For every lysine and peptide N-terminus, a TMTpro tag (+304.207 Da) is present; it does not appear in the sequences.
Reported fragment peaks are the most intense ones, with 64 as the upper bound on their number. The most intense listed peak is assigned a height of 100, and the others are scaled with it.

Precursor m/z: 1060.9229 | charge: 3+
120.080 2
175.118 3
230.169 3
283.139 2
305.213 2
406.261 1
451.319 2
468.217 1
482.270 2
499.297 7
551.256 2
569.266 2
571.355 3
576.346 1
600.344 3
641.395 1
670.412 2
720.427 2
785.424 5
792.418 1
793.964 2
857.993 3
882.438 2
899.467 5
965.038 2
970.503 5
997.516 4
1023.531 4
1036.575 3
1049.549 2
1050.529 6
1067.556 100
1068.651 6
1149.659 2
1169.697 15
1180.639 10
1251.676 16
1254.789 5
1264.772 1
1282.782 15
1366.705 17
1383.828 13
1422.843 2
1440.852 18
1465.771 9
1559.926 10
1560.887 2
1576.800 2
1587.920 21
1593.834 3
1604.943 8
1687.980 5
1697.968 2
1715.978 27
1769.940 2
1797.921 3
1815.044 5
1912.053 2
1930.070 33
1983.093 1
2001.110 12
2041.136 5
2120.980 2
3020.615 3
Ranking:
1) TKTETITGFQVDAIPANGQTPVQR (0.99)
Modifications: only the fixed ones | Precursor mass error: +1.0 ppm | Organism: Mus musculus | Measured neutral mass: 3179.747 Da | Residues the ladder does not order: K2-E4, G18-Q19, P21-Q23
Identified fragments:
120.080 2 immonium F
175.118 3 y1
230.169 3 ?
283.139 2 internal PAN
305.213 2 tag ion
406.261 1 b1
451.319 2 ?
468.217 1 internal PANGQ
482.270 2 y4-NH3
499.297 7 y4
551.256 2 ?
569.266 2 internal PANGQT
571.355 3 ?
576.346 1 b5-H2O++
600.344 3 y5
641.395 1 ?
670.412 2 ?
720.427 2 ?
785.424 5 y7
792.418 1 ?
793.964 2 ?
857.993 3 ?
882.438 2 y8-NH3
899.467 5 y8
965.038 2 ?
970.503 5 y9
997.516 4 y19-H2O++
1023.531 4 ?
1036.575 3 ?
1049.549 2 y10-H2O
1050.529 6 y10-NH3
1067.556 100 y10
1068.651 6 b4
1149.659 2 ?
1169.697 15 b5
1180.639 10 y11
1251.676 16 y12
1254.789 5 a6
1264.772 1 b6-H2O
1282.782 15 b6
1366.705 17 y13
1383.828 13 b7
1422.843 2 b8-H2O
1440.852 18 b8
1465.771 9 y14
1559.926 10 a9
1560.887 2 ?
1576.800 2 y15-NH3
1587.920 21 b9
1593.834 3 y15
1604.943 8 ?
1687.980 5 a10
1697.968 2 b10-H2O
1715.978 27 b10
1769.940 2 ?
1797.921 3 y17
1815.044 5 b11
1912.053 2 b12-H2O
1930.070 33 b12
1983.093 1 b13-H2O
2001.110 12 b13
2041.136 5 ?
2120.980 2 ?
3020.615 3 ?

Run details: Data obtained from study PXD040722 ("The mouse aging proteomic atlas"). The sample was taken from Mus musculus. The sample: strain: C57BL/6J; genotype: wild type; mixed in run: ages 6, 15, 24 and 30 months. Proteins were proteolysed with trypsin. Run on Orbitrap Fusion Lumos.